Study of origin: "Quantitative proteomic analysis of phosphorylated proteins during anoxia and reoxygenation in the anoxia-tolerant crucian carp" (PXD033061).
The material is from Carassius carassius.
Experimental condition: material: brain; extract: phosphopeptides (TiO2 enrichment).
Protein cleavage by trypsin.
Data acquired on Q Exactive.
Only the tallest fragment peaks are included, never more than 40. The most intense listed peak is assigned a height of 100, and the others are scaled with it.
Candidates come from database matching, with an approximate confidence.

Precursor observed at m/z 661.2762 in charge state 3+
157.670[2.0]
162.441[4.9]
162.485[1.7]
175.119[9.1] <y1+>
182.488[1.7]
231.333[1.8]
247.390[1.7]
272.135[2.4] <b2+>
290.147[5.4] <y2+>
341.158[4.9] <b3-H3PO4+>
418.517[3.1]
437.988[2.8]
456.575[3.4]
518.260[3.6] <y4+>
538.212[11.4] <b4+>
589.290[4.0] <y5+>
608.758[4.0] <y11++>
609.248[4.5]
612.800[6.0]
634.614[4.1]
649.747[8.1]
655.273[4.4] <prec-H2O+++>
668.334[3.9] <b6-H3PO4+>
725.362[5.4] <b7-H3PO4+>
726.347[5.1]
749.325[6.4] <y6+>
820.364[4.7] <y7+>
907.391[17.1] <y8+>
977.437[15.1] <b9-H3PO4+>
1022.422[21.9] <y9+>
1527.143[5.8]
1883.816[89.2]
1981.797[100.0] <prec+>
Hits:
  RDS[+79.9663]VVEGHDSAC[+57.0215]AVEDR, almost certain
Mods: phosphorylation on S3 and carbamidomethylation on C12
Elemental formula: C74H121N26O34PS
Mass error: +3.6 ppm
Share of listed intensity explained: 61%
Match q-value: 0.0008